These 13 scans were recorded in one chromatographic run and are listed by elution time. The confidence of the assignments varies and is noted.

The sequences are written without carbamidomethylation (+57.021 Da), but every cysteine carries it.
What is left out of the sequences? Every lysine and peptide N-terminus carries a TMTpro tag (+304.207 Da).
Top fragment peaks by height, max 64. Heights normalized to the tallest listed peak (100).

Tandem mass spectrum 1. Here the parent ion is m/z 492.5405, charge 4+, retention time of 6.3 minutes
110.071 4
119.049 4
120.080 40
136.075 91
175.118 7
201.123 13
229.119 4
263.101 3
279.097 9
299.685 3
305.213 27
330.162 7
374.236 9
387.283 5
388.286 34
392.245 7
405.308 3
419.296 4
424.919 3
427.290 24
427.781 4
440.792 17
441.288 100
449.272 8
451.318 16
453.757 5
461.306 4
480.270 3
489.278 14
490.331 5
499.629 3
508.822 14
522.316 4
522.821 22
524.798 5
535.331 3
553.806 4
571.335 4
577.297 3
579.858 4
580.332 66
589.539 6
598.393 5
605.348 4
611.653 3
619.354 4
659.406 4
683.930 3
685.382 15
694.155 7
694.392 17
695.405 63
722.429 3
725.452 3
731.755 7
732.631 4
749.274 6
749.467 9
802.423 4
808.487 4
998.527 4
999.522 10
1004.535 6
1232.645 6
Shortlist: {"SGKYDLD[Dehydrated]FK": 0.90}
Mass error: -0.8 ppm; Residues the ladder does not order: G2-K3
Annotated peaks:
- 451.318: y1
- 598.393: y2
- 695.405: y3
- 808.487: y4
- 392.245: b1
- 441.288: b3++
- 522.821: b4++
- 580.332: b5++
- 685.382: b7++
- 201.123: internal DL-CO
- 229.119: internal DL
- 279.097: internal YD
- 490.331: internal GK
- 120.080: immonium F
- 136.075: immonium Y
- 305.213: tag ion

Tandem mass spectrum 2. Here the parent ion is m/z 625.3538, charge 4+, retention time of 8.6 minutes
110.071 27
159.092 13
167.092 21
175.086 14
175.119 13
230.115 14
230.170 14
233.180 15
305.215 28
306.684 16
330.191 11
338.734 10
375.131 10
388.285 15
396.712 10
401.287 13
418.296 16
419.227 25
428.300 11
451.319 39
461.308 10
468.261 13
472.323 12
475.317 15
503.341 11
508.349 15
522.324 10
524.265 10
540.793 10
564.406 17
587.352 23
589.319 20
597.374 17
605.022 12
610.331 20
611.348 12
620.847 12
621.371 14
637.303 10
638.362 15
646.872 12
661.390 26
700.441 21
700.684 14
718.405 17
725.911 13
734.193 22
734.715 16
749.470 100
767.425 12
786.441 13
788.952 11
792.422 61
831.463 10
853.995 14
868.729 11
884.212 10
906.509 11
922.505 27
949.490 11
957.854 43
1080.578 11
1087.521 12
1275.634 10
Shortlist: {"LGW[Oxidation]DPKPGEGHLDALLR": 0.75}
Annotated peaks:
- 175.119: y1
- 401.287: y3
- 472.323: y4
- 587.352: y5
- 700.441: y6
- 1080.578: y10
- 540.793: y10++
- 589.319: y11++
- 853.995: y13++
- 418.296: b1
- 475.317: b2
- 792.422: b4
- 661.390: b6++
- 831.463: b10++
- 620.847: precursor-H2O++++
- 375.131: internal GW[Oxidation]D
- 110.071: immonium H
- 159.092: immonium W
- 305.215: tag ion

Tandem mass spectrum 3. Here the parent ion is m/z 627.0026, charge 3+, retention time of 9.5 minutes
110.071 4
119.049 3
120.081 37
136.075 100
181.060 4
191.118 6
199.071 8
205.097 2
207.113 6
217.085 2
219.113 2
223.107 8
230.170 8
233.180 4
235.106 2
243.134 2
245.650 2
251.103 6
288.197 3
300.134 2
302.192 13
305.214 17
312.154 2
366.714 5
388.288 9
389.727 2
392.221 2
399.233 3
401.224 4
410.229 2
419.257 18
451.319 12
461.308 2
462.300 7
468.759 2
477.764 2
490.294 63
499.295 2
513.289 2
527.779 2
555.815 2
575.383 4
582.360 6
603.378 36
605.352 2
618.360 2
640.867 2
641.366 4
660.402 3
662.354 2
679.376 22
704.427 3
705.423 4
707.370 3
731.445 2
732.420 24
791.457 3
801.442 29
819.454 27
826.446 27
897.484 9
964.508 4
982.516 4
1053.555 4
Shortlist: {"NALESYAFN[Ammonia-loss]MK": 0.75}
Annotated peaks:
- 451.319: y1
- 582.360: y2
- 679.376: y3
- 826.446: y4
- 897.484: y5
- 419.257: b1
- 490.294: b2
- 603.378: b3
- 732.420: b4
- 819.454: b5
- 982.516: b6
- 1053.555: b7
- 662.354: y3-NH3
- 801.442: b5-H2O
- 964.508: b6-H2O
- 462.300: a2
- 575.383: a3
- 704.427: a4
- 791.457: a5
- 191.118: internal AF-CO
- 207.113: internal YA-CO
- 219.113: internal AF
- 223.107: internal SY-CO
- 235.106: internal YA
- 243.134: internal LE
- 251.103: internal SY
- 120.081: immonium F
- 136.075: immonium Y
- 305.214: tag ion

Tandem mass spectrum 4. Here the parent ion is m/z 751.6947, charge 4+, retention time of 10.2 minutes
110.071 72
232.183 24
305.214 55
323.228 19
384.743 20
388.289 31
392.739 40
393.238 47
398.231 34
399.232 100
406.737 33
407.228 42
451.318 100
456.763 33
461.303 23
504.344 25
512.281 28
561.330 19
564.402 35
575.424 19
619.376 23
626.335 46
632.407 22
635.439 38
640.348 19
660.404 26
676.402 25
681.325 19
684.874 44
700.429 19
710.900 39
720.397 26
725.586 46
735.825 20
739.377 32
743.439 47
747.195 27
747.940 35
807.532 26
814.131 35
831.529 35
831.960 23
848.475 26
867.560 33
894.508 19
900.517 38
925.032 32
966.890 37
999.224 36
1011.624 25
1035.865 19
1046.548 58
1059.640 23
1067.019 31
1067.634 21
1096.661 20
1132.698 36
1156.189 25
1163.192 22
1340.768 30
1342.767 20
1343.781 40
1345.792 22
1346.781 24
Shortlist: {"QQVH[Oxidation]VELDVAKPDLTAALK": 0.70}
Annotated peaks:
- 451.318: y1
- 564.402: y2
- 635.439: y3
- 807.532: y5
- 1132.698: y8
- 561.330: b2
- 660.404: b3
- 407.228: b4++
- 456.763: b5++
- 684.874: b9++
- 720.397: b10++
- 814.131: b17+++
- 398.231: b4-H2O++
- 894.508: b5-H2O
- 512.281: b6-H2O++
- 626.335: b8-H2O++
- 632.407: a3
- 747.195: precursor-H2O++++
- 110.071: immonium H
- 305.214: tag ion

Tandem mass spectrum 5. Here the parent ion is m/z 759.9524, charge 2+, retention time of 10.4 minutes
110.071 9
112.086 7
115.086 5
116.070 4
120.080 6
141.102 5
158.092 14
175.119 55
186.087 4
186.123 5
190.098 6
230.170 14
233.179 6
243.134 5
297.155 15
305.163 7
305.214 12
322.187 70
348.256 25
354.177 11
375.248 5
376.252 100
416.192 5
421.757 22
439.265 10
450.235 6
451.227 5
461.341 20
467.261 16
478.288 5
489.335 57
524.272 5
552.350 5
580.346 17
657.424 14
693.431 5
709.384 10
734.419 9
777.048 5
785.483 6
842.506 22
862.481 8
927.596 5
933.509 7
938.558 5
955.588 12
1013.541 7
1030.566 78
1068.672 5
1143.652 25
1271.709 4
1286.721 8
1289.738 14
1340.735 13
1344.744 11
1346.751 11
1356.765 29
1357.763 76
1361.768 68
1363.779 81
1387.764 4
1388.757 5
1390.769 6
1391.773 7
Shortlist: {"ALPAQGLIEFR": 0.99}
Mass error: +0.8 ppm; Residues the ladder does not order: none
Annotated peaks:
- 175.119: y1
- 322.187: y2
- 451.227: y3
- 734.419: y6
- 862.481: y7
- 933.509: y8
- 467.261: y8++
- 1030.566: y9
- 1143.652: y10
- 376.252: b1
- 489.335: b2
- 657.424: b4
- 785.483: b5
- 842.506: b6
- 955.588: b7
- 1068.672: b8
- 158.092: y1-NH3
- 305.163: y2-NH3
- 1013.541: y9-NH3
- 938.558: b7-NH3
- 348.256: a1
- 461.341: a2
- 927.596: a7
- 186.087: internal QG
- 243.134: internal IE
- 297.155: internal PAQ
- 354.177: internal PAQG
- 580.346: internal PAQGLI
- 112.086: immonium R-NH3
- 120.080: immonium F
- 305.214: tag ion

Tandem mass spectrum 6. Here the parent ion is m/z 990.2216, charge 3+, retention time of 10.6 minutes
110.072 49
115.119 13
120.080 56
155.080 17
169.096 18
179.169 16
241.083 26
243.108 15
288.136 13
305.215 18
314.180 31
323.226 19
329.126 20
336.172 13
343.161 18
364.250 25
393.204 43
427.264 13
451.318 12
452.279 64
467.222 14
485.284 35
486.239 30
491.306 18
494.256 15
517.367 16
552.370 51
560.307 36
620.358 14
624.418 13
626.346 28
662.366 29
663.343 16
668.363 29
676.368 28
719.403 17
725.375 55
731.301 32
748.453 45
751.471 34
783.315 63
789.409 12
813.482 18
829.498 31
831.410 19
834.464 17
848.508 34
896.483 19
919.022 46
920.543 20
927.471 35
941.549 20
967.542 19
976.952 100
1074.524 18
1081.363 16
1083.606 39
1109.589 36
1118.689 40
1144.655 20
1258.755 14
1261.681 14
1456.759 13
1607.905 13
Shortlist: {"WIDIHNPATN[Deamidated]EVIGRVPQATK": 0.65}
Annotated peaks:
- 451.318: y1
- 552.370: y2
- 751.471: y4
- 848.508: y5
- 719.403: b3
- 485.284: b5++
- 1083.606: b6
- 626.346: b8++
- 1109.589: b17++
- 668.363: b9-NH3++
- 725.375: b10-H2O++
- 896.483: b13-NH3++
- 110.072: immonium H
- 305.215: tag ion

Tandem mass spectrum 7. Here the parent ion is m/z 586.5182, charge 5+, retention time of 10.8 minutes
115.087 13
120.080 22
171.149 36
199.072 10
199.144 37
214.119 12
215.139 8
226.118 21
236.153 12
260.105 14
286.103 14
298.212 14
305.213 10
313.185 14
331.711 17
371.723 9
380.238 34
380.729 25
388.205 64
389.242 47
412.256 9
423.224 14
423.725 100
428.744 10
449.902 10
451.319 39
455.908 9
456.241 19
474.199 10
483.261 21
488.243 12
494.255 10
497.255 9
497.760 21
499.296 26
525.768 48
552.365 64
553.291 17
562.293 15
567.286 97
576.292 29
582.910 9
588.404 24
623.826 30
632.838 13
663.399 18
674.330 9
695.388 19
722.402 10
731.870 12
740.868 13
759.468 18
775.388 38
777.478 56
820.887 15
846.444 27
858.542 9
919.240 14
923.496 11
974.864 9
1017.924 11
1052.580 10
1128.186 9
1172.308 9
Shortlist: {"GHFEAFGTLTDCVVVVNPQTK at M+1": 0.99}
Residues the ladder does not order: G1-H2, F3-E4, T10-D11, V13-N17, P18-Q19
Annotated peaks:
- 451.319: y1
- 552.365: y2
- 777.478: y4
- 389.242: y4++
- 499.296: b2
- 388.205: b4++
- 846.444: b5
- 423.725: b5++
- 497.255: b6++
- 525.768: b7++
- 576.292: b8++
- 632.838: b9++
- 740.868: b11++
- 820.887: b12++
- 663.399: y3-NH3
- 331.711: y3-H2O++
- 759.468: y4-H2O
- 380.238: y4-H2O++
- 380.729: y4-NH3++
- 567.286: b8-H2O++
- 623.826: b9-H2O++
- 731.870: b11-H2O++
- 582.910: precursor-NH3^5
- 171.149: internal VV-CO
- 199.144: internal VV
- 214.119: internal VN
- 215.139: internal TL
- 226.118: internal PQ
- 260.105: internal CV
- 298.212: internal VVV
- 313.185: internal VVN
- 412.256: internal VVVN
- 474.199: internal DCVV
- 120.080: immonium F
- 305.213: tag ion
- 497.760: b6++ isotope

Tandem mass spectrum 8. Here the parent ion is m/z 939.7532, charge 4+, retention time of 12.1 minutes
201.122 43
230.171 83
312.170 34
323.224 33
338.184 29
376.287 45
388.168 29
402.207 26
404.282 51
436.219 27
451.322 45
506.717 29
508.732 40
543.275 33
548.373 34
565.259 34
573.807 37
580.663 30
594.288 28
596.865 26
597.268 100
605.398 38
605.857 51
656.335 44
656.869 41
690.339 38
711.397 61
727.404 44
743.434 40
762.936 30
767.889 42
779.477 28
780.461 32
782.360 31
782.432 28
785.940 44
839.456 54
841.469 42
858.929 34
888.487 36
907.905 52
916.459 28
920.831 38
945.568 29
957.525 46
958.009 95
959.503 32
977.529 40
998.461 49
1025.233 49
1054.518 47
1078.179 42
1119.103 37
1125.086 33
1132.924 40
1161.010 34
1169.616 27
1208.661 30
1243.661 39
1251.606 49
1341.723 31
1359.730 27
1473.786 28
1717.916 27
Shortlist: {"AKCELSSSVQTDINLPYLTMDSSGPK at M+2": 0.60}
Annotated peaks:
- 451.322: y1
- 548.373: y2
- 605.398: y3
- 605.857: b5++
- 785.940: b9++
- 958.009: b12++
- 596.865: b5-H2O++
- 727.404: b8-H2O++
- 841.469: b10-NH3++
- 1119.103: b15-H2O++

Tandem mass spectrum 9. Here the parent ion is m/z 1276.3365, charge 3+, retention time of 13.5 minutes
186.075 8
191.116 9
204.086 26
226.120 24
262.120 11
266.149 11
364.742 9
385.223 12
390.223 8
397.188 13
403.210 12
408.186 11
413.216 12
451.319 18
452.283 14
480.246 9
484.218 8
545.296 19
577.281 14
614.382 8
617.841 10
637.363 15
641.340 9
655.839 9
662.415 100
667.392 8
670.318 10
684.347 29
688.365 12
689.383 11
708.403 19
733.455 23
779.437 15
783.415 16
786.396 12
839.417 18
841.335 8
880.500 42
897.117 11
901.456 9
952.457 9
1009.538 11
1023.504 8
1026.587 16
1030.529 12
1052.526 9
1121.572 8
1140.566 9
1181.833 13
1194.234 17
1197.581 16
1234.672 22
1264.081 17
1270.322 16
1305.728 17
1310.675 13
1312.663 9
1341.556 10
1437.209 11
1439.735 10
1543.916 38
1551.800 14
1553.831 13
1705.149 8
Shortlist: {"FGQAATMEGIGAIGGTPPAFN[Deamidated]RAAPGAEFAPNK at M+1": 0.80, "FGQAATMEGIGAIGGTPPAFNRAAPGAEFAPNK at M+2": 0.05}
Annotated peaks for the first candidate:
- 451.319: y1
- 662.415: y3
- 733.455: y4
- 1234.672: y9
- 617.841: y9++
- 452.283: b1
- 637.363: b3
- 708.403: b4
- 779.437: b5
- 1140.566: b8
- 1197.581: b9
- 1310.675: b10
- 1551.800: b13
- 1270.322: precursor-NH3+++
- 226.120: internal APG
- 266.149: internal PPA
- 413.216: internal PPAF
- 684.347: internal PPAFN[Deamidated]R

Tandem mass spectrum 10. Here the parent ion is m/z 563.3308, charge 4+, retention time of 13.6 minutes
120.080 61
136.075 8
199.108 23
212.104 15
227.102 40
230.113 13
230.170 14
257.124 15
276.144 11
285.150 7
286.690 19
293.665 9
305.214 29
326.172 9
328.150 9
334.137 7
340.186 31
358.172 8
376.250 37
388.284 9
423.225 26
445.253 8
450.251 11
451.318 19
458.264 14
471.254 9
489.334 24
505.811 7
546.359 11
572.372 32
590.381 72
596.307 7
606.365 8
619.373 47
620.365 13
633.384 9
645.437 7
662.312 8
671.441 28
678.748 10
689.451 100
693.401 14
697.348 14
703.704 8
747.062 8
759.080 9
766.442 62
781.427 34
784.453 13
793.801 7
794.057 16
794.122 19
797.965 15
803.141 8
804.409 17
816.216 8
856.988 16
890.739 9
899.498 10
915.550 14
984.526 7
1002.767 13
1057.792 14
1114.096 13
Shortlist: {"ALTVPELTQQVFD[Dehydrated]AK": 0.85}
Mass error: +1.1 ppm; Residues the ladder does not order: P5-E6, L7-V11, D13-A14
Annotated peaks:
- 451.318: y1
- 619.373: y3
- 766.442: y4
- 781.427: y11++
- 376.250: b1
- 489.334: b2
- 590.381: b3
- 689.451: b4
- 915.550: b6
- 572.372: b3-H2O
- 671.441: b4-H2O
- 199.108: internal PE-CO
- 212.104: internal TQ-H2O
- 227.102: internal PE
- 230.113: internal TQ
- 257.124: internal QQ
- 326.172: internal VPE
- 340.186: internal PEL
- 358.172: internal TQQ
- 471.254: internal LTQQ
- 697.348: internal PELTQQ
- 120.080: immonium F
- 305.214: tag ion

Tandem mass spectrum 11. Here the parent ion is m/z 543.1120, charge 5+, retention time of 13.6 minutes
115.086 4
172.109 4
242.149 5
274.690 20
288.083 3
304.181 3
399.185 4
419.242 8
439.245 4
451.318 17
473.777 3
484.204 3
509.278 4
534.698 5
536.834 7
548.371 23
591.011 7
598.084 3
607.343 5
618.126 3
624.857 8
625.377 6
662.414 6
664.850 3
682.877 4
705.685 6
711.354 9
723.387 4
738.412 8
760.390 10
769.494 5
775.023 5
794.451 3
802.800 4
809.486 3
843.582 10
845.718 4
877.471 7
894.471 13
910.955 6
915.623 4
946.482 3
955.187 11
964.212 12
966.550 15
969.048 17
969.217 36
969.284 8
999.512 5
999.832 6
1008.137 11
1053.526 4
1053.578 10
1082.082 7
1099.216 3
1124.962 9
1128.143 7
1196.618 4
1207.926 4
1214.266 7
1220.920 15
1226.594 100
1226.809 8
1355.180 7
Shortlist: {"FTANVGIQIVGDDLTVTNPK at M+1": 0.60}
Annotated peaks:
- 451.318: y1
- 548.371: y2
- 274.690: y2++
- 662.414: y3
- 738.412: b4
- 473.777: y6-NH3++
- 723.387: y11-NH3++
- 877.471: b6-NH3

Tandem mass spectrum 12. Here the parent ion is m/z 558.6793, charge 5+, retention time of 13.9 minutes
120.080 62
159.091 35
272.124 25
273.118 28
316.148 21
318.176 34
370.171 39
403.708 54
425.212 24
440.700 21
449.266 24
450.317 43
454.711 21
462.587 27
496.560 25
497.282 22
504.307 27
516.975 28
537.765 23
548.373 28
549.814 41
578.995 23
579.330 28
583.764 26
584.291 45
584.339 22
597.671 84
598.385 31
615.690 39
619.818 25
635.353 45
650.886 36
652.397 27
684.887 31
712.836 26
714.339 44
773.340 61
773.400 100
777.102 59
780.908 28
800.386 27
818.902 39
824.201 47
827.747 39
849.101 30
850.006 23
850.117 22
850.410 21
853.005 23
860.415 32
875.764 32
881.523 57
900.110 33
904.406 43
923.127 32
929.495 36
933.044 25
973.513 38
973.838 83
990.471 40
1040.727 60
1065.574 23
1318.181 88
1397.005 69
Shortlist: {"SGWNGDNMLEPSANMPWFK": 0.60}
Annotated peaks:
- 598.385: y2
- 881.523: y4
- 449.266: b2
- 635.353: b3
- 904.406: b6-NH3
- 120.080: immonium F
- 159.091: immonium W

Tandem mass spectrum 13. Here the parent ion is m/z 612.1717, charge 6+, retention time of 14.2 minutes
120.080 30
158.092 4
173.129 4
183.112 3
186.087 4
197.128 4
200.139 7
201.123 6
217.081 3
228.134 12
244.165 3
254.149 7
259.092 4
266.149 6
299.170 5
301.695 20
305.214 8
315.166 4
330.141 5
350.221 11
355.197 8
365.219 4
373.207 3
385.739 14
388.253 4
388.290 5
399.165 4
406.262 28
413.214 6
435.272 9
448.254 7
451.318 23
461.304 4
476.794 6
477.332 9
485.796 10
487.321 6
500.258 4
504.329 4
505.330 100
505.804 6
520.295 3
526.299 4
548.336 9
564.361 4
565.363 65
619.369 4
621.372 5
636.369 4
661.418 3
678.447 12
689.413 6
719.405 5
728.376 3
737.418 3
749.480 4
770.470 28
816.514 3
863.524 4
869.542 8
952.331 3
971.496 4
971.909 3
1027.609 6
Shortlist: {"TVPPAVTGITFLSGGQSEEEASINLNAINK at M+2": 0.90}
Residues the ladder does not order: P3-A5, T7-G8, I9-L25
Annotated peaks:
- 451.318: y1
- 565.363: y2
- 678.447: y3
- 749.480: y4
- 863.524: y5
- 406.262: b1
- 505.330: b2
- 770.470: b5
- 869.542: b6
- 1027.609: b8
- 548.336: y2-NH3
- 661.418: y3-NH3
- 737.418: y11-NH3++
- 487.321: b2-H2O
- 477.332: a2
- 158.092: internal GQ-CO
- 173.129: internal VT-CO
- 183.112: internal VT-H2O
- 186.087: internal GQ
- 197.128: internal VP
- 200.139: internal IN-CO
- 201.123: internal VT
- 217.081: internal SE
- 228.134: internal IN
- 259.092: internal EE
- 266.149: internal PPA
- 299.170: internal LNA
- 315.166: internal SIN
- 330.141: internal SGGQ
- 365.219: internal VPPA
- 373.207: internal TGIT
- 413.214: internal NLNA
- 120.080: immonium F
- 305.214: tag ion

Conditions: Taxon: Homo sapiens. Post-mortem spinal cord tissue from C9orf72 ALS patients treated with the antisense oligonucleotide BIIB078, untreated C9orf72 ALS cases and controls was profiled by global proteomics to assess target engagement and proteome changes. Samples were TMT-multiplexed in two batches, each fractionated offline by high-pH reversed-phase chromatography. Sample conditions: run type: fraction series; material: spinal cord tissue; extract: high-pH reversed-phase peptide fraction; fraction: 06. Proteolysis: trypsin. Spectra were acquired by HCD fragmentation; the instrument was Orbitrap Astral.